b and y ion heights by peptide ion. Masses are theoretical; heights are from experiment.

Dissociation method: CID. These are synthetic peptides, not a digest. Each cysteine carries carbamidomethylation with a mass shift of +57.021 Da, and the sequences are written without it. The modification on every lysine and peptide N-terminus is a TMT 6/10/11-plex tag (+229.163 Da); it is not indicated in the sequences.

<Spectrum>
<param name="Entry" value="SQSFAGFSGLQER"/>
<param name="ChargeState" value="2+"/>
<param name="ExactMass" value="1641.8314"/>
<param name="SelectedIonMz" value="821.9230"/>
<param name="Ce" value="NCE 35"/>
<mz>893.448 964.485 750.398 807.420 679.361 1198.585 954.488 1468.727 1111.553 532.293 689.358 1211.626 1041.520 1098.542 445.261 1326.644 602.326 317.202 1339.684 836.426 432.220 545.304 304.162 345.182 556.280 418.717</mz>
<height>999 919 859 849 809 799 689 669 589 549 529 460 430 430 400 400 290 280 280 220 90 80 40 20 20 10</height>
<annotation>"y(8)" "y(9)" "b(5)" "b(6)" "b(4)" "y(11)" "b(7)" "b(12)" "y(10)" "b(3)" "y(6)" "b(10)" "b(8)" "b(9)" "b(2)" "y(12)" "y(5)" "b(1)" "b(11)" "y(7)" "y(3)" "y(4)" "y(2)" "y(6)^2" "y(10)^2" "y(7)^2"</annotation>
</Spectrum>

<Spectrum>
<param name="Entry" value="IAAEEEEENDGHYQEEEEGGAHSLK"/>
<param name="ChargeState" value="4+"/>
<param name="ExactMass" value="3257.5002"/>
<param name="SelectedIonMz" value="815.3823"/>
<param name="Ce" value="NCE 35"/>
<mz>576.392 853.415 924.057 1273.536 895.046 777.349 1180.996 376.276 489.360 633.973 713.451 922.910 449.769 1051.953 357.229 614.371 872.456 987.432 1116.474 950.455 972.758 1001.499 710.329 1130.542 1238.017 1359.611 743.414 753.344 771.883 858.881 921.945 614.966 672.315 707.854 784.488 796.358 898.531 1007.969 1064.990 1416.633 343.254 514.290 643.333 882.386 414.291 485.328 841.509 925.400 1209.506 578.812 839.372 961.751 1027.573 1244.584 421.258 1414.701</mz>
<height>999 631 500 500 473 447 368 342 342 342 315 315 289 289 263 263 263 263 263 237 237 237 210 210 210 210 184 158 158 158 158 131 131 131 131 131 131 131 131 131 105 105 105 105 79 79 79 79 79 53 53 53 53 53 26 26</height>
<annotation>"y(3)" "y(13)^2" "b(23)^3" "b(21)^2" "b(22)^3" "b(12)^2" "b(18)^2" "y(1)" "y(2)" "y(15)^3" "y(4)" "b(14)^2" "y(7)^2" "b(16)^2" "y(4)^2" "b(4)" "b(6)" "b(15)^2" "b(17)^2" "y(15)^2" "y(24)^3" "b(7)" "y(17)^3" "b(8)" "b(20)^2" "b(10)" "b(5)" "y(18)^3" "y(12)^2" "b(13)^2" "y(14)^2" "y(14)^3" "y(16)^3" "y(11)^2" "y(5)" "y(19)^3" "y(7)" "y(16)^2" "y(17)^2" "b(11)" "b(1)" "y(8)^2" "y(10)^2" "y(21)^3" "b(2)" "b(3)" "y(6)" "y(22)^3" "b(19)^2" "y(9)^2" "y(20)^3" "b(24)^3" "y(8)" "b(9)" "y(6)^2" "y(11)"</annotation>
</Spectrum>

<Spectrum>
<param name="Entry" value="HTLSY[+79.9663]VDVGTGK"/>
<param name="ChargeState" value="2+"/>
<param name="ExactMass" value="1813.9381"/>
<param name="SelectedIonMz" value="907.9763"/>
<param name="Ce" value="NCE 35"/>
<mz>690.435 1125.518 376.276 805.462 591.366 1224.586 1439.677 691.831 1234.592 581.361 534.345 668.393 433.297 1347.676 367.229 563.263 1010.491 468.277 1448.724 1147.560 574.284 1281.608 505.749 1382.656 612.797 617.800 720.342 674.342 724.865</mz>
<height>999 739 579 490 340 280 280 270 260 230 220 220 180 170 160 140 140 130 120 100 70 70 60 60 40 40 40 20 20</height>
<annotation>"y(5)" "b(7)" "y(1)" "y(6)" "y(4)" "b(8)" "b(11)" "b(10)^2" "y(9)" "b(3)" "y(3)" "b(4)" "y(2)" "y(10)" "b(1)" "b(7)^2" "b(6)" "b(2)" "y(11)" "y(8)" "y(8)^2" "b(9)" "b(6)^2" "b(10)" "b(8)^2" "y(9)^2" "b(11)^2" "y(10)^2" "y(11)^2"</annotation>
</Spectrum>

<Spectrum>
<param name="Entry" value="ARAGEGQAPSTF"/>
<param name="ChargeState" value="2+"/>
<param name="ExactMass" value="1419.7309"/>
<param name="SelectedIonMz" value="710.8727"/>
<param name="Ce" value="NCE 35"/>
<mz>970.527 628.333 485.767 451.219 577.809 899.490 534.293 450.248 522.256 267.134 585.367 714.410 771.431 1154.612 457.308 386.219 528.346 1120.538 301.207 354.166 964.437 1255.659</mz>
<height>999 609 360 350 320 280 210 180 120 100 70 70 60 60 50 40 30 30 20 20 10 10</height>
<annotation>"b(8)" "b(11)^2" "b(8)^2" "y(4)" "b(10)^2" "b(7)" "b(9)^2" "b(7)^2" "y(5)" "y(2)" "b(4)" "b(5)" "b(6)" "b(10)" "b(2)" "b(6)^2" "b(3)" "y(11)" "b(1)" "y(3)" "y(10)" "b(11)"</annotation>
</Spectrum>

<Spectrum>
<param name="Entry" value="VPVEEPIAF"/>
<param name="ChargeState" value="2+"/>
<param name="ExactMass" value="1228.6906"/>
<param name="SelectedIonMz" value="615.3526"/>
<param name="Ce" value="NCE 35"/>
<mz>783.445 447.260 993.582 237.123 329.239 654.402 901.467 1064.619 525.360 576.303</mz>
<height>999 545 454 182 136 136 136 136 91 91</height>
<annotation>"b(5)" "y(4)" "b(7)" "y(2)" "b(1)" "b(4)" "y(8)" "b(8)" "b(3)" "y(5)"</annotation>
</Spectrum>

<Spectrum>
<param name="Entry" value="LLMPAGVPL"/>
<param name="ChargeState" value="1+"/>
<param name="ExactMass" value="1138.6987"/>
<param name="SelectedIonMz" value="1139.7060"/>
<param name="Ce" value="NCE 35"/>
<mz>911.559 587.379 812.490 456.338 755.469 553.334 684.432 1008.611 343.254</mz>
<height>999 250 200 80 40 20 20 20 10</height>
<annotation>"b(7)" "b(3)" "b(6)" "b(2)" "b(5)" "y(6)" "b(4)" "b(8)" "b(1)"</annotation>
</Spectrum>

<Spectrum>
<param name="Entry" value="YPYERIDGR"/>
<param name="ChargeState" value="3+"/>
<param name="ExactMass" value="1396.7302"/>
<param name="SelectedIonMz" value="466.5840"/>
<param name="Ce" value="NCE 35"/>
<mz>583.806 232.140 393.234 460.251 308.680 503.259 612.317 230.629 454.733 653.350 175.119 347.167 782.392 490.286 469.750 526.292 373.201 616.353</mz>
<height>999 340 200 190 150 150 140 100 90 90 70 70 70 60 40 40 20 20</height>
<annotation>"b(7)^2" "y(2)" "b(1)" "y(4)" "y(5)^2" "y(8)^2" "b(8)^2" "y(4)^2" "y(7)^2" "b(3)" "y(1)" "y(3)" "b(4)" "b(2)" "b(5)^2" "b(6)^2" "y(6)^2" "y(5)"</annotation>
</Spectrum>

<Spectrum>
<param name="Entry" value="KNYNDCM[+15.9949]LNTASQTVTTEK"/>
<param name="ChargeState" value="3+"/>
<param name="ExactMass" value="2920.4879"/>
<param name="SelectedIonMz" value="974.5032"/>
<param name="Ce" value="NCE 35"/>
<mz>707.414 547.306 900.445 1122.620 806.482 907.530 1108.048 814.402 1058.514 943.961 1007.990 606.366 1193.657 701.471 1035.588 1158.572 757.381 864.534 1273.617 376.276 505.318 1093.604 1294.705 1408.748 1209.096 587.428 627.321 1513.754 1828.898 489.792 1168.041 1400.670 834.937 914.953 1253.635 1627.797</mz>
<height>999 825 652 630 521 521 500 456 434 391 326 304 282 239 239 239 217 217 217 195 195 195 195 174 109 65 65 65 65 43 43 43 22 22 22 22</height>
<annotation>"y(4)" "b(5)^2" "b(11)^2" "y(8)" "y(5)" "y(6)" "b(15)^2" "b(9)^2" "b(14)^2" "b(12)^2" "b(13)^2" "y(3)" "y(9)" "b(2)" "y(7)" "b(16)^2" "b(8)^2" "b(3)" "b(18)^2" "y(1)" "y(2)" "b(5)" "y(10)" "y(11)" "b(17)^2" "b(1)" "b(6)^2" "b(8)" "y(14)" "b(4)^2" "y(18)^2" "b(7)" "y(13)^2" "y(14)^2" "b(6)" "b(9)"</annotation>
</Spectrum>

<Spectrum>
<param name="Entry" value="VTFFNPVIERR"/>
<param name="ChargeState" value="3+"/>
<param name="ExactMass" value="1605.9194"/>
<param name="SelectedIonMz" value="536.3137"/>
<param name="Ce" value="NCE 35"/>
<mz>838.466 716.911 577.355 724.423 385.238 166.114 573.347 639.851 1276.714 175.119 460.263 769.468 515.793 230.635 430.286 442.259 331.220 329.239 672.415 1278.695 589.327 1034.587 287.177 1147.671 336.711 883.511</mz>
<height>999 908 636 636 584 428 428 363 298 246 195 182 156 143 143 143 117 104 78 78 65 52 39 39 13 13</height>
<annotation>"b(5)" "b(10)^2" "b(3)" "b(4)" "y(6)^2" "y(2)^2" "y(4)" "y(10)^2" "b(9)" "y(1)" "y(3)" "y(6)" "y(8)^2" "y(3)^2" "b(2)" "y(7)^2" "y(2)" "b(1)" "y(5)" "y(10)" "y(9)^2" "b(7)" "y(4)^2" "b(8)" "y(5)^2" "y(7)"</annotation>
</Spectrum>

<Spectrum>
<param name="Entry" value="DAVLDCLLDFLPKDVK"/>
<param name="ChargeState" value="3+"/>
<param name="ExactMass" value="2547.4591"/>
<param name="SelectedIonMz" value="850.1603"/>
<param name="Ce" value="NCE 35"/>
<mz>522.845 652.921 1044.682 1244.639 475.344 743.414 903.444 1037.568 515.303 579.387 628.387 1017.589 1016.528 1504.792 961.047 1102.642 1391.708 710.434 416.234 1129.612 345.197 376.276 1157.766 766.976 1067.123 590.371 1087.103 1304.834 1419.861 823.518 947.629 474.318 980.055 1532.945</mz>
<height>999 989 929 659 539 519 490 450 310 240 220 190 180 180 170 170 150 140 120 120 110 110 110 100 100 80 60 60 60 50 50 40 40 20</height>
<annotation>"y(5)^2" "y(7)^2" "y(5)" "b(9)" "y(2)" "b(5)" "b(6)" "b(14)^2" "b(3)" "y(6)^2" "b(4)" "y(13)^2" "b(7)" "b(11)" "y(12)^2" "y(15)^2" "b(10)" "y(8)^2" "b(2)" "b(8)" "b(1)" "y(1)" "y(6)" "y(9)^2" "y(14)^2" "y(3)" "b(15)^2" "y(7)" "y(8)" "y(10)^2" "y(4)" "y(4)^2" "b(13)^2" "y(9)"</annotation>
</Spectrum>

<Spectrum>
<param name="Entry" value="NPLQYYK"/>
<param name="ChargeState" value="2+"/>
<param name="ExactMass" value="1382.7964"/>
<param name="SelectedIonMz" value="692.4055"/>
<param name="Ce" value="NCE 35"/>
<mz>1040.598 344.213 702.402 539.339 830.461 376.276 682.409 554.350 845.472 1008.535 441.266 943.545 520.803</mz>
<height>999 579 310 270 260 250 240 180 160 100 80 70 50</height>
<annotation>"y(6)" "b(1)" "y(3)" "y(2)" "y(4)" "y(1)" "b(4)" "b(3)" "b(5)" "b(6)" "b(2)" "y(5)" "y(6)^2"</annotation>
</Spectrum>